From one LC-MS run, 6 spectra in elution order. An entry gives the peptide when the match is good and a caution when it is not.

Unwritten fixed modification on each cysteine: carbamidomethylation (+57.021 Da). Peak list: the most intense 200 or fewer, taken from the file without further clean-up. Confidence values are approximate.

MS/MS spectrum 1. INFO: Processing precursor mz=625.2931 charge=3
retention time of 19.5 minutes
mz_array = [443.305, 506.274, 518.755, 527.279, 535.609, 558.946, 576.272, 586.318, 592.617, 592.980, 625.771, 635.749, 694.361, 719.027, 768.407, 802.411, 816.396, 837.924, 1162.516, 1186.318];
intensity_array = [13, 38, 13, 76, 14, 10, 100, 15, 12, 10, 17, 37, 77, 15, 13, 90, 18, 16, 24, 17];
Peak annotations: {"802.411": "y15-H3PO4++", "694.361": "y13++", "837.924": "y16-H3PO4++", "586.318": "y11++", "443.305": "y4+"}
Match: TAS(+79.97)FSESRADEVAPAKK (confidence 85%)

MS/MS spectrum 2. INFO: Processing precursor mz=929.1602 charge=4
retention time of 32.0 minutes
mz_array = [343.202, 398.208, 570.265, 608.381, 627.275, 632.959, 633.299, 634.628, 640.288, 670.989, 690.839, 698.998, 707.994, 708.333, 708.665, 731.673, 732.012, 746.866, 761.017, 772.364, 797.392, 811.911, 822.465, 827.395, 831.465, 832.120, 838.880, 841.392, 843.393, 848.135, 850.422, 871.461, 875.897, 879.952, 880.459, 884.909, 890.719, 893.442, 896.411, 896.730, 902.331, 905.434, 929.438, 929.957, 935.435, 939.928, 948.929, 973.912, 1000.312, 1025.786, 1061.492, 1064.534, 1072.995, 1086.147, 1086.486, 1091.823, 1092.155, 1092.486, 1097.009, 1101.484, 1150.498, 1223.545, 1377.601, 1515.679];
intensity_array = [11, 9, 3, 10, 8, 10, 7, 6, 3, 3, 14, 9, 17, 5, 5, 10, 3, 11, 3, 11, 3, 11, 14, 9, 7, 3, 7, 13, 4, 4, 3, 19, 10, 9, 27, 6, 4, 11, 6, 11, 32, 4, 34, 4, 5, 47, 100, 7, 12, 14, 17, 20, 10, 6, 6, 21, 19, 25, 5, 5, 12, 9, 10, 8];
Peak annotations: {"948.929": "b18++", "939.928": "b18-H2O++", "1064.534": "b10+", "707.994": "b20+++", "1061.492": "b20++", "841.392": "b16++", "343.202": "y3+", "875.897": "b17-H2O++", "632.959": "b18+++", "608.381": "b6+", "731.673": "b21+++", "627.275": "internal-PQASQD", "633.299": "b18+++ isotope", "884.909": "b17++", "1097.009": "b21++", "708.333": "b20+++ isotope", "708.665": "b20+++ 2nd isotope", "843.393": "y7-H2O+", "732.012": "b21+++ isotope"}
Match: RLLGPAPEDDGGHNDHSQPQASQDQDSHTLS(+79.97)PQV (confidence 35%); or RLLGPAPEDDGGHNDHSQPQASQDQDS(+79.97)HTLSPQV (confidence 15%); or RLLGPAPEDDGGHNDHSQPQASQDQDSHT(+79.97)LSPQV (confidence 5%); or RLLGPAPEDDGGHNDHSQPQAS(+79.97)QDQDSHTLSPQV (confidence 5%)

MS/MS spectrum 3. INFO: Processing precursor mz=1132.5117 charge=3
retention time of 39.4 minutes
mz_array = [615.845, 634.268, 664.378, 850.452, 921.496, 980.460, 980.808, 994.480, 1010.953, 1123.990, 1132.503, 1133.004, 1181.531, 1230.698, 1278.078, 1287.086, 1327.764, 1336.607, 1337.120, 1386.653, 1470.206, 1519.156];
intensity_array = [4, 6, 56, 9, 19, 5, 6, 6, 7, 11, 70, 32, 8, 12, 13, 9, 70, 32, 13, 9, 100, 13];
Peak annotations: {"1470.206": "y27-H3PO4++", "1327.764": "y12+", "664.378": "y12++", "1336.607": "y24-H3PO4++", "921.496": "y8+", "1337.120": "y24-H3PO4++ isotope", "1230.698": "y11+", "1287.086": "y23-H3PO4++", "850.452": "y7+", "994.480": "y18++", "615.845": "y11++"}
Match: GTEAPAVVT(+79.97)EEEDDDEETAPPVIAPRPDHTK (confidence 65%); or GTEAPAVVTEEEDDDEET(+79.97)APPVIAPRPDHTK (confidence 25%)

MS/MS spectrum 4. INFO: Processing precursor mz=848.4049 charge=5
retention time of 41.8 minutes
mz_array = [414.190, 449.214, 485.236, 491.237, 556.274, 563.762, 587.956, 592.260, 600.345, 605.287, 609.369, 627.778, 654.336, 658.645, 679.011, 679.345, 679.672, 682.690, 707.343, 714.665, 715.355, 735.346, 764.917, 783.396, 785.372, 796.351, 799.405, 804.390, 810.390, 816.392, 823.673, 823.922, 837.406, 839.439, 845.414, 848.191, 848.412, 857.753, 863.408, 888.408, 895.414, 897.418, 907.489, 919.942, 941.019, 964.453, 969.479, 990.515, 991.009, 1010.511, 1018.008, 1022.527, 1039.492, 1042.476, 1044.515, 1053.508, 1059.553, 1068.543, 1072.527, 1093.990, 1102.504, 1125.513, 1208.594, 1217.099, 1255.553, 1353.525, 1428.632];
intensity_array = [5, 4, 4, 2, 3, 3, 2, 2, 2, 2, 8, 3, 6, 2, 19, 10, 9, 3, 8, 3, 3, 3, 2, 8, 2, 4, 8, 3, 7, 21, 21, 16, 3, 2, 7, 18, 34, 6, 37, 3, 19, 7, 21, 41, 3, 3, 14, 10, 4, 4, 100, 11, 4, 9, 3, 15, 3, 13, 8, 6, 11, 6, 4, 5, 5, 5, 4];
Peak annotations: {"1018.008": "y19++", "919.942": "y17++", "863.408": "y16++", "848.412": "p^5", "907.489": "y9+", "895.414": "b15++", "679.011": "y19+++", "1053.508": "b19-H3PO4++", "969.479": "y18++", "1068.543": "y20++", "1102.504": "b19++", "679.345": "y19+++ isotope", "783.396": "y15++", "1093.990": "b19-NH3++", "654.336": "y6+", "735.346": "b19+++", "491.237": "b9-H3PO4++", "658.645": "b17+++"}
Match: KEDKPEGQS(+79.97)PVKAEWPSETPVLCQQCGGKPGVTFTSAK (confidence 90%)

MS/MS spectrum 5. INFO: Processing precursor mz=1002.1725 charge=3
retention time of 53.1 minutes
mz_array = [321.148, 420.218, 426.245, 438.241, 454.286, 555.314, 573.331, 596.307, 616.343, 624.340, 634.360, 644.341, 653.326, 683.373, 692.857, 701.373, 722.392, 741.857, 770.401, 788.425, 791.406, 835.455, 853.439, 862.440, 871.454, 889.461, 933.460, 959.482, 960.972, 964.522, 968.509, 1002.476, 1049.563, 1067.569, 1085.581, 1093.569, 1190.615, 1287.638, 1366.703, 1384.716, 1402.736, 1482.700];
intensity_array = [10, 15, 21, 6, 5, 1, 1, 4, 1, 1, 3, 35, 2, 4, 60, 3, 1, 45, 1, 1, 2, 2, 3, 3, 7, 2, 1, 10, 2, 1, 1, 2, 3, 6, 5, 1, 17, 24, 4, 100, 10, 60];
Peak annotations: {"1384.716": "y13-H3PO4+", "1482.700": "y13+", "692.857": "y13-H3PO4++", "741.857": "y13++", "644.341": "y12-H3PO4++", "426.245": "y4+", "1190.615": "y11-H3PO4+", "871.454": "b9-H2O+", "1067.569": "b11-H2O+", "1085.581": "b11+", "683.373": "b7-H2O+", "701.373": "b7+", "889.461": "b9+", "1093.569": "y10-H3PO4+", "573.331": "b6+", "555.314": "b6-H2O+", "933.460": "y8+", "968.509": "b10-H2O+", "788.425": "b8+", "964.522": "y9-H3PO4+", "770.401": "b8-H2O+", "722.392": "y7-H3PO4+"}
Match: AVTTVTQSTPVPGPSVPPPEELQVS(+79.97)PGPR (confidence 90%)

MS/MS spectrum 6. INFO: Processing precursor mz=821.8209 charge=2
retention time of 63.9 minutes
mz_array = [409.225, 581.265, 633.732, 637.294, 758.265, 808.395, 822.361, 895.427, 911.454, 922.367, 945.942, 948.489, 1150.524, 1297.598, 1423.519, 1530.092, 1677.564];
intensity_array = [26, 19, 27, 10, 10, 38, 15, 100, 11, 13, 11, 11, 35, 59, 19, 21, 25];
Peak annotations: {"895.427": "y9+", "1297.598": "y12-H3PO4+", "808.395": "y8+", "1150.524": "y11-H3PO4+", "409.225": "y3+", "581.265": "y5+"}
Match: SCFS(+79.97)WSGGLGDFSR (confidence 90%)

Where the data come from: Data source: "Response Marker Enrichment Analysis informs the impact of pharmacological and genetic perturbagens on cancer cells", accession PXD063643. Sample organism: Homo sapiens. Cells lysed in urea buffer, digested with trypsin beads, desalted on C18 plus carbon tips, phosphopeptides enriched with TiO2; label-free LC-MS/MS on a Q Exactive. Sample details: strain: HL-60; material: acute myeloid leukaemia cell line cells; health: acute myeloid leukaemia; treatment: cytarabine; dose: 2 µM; time: 2 h; extract: phosphopeptide enrichment (TiO2). The digest was prepared with trypsin. These spectra were measured on Q Exactive.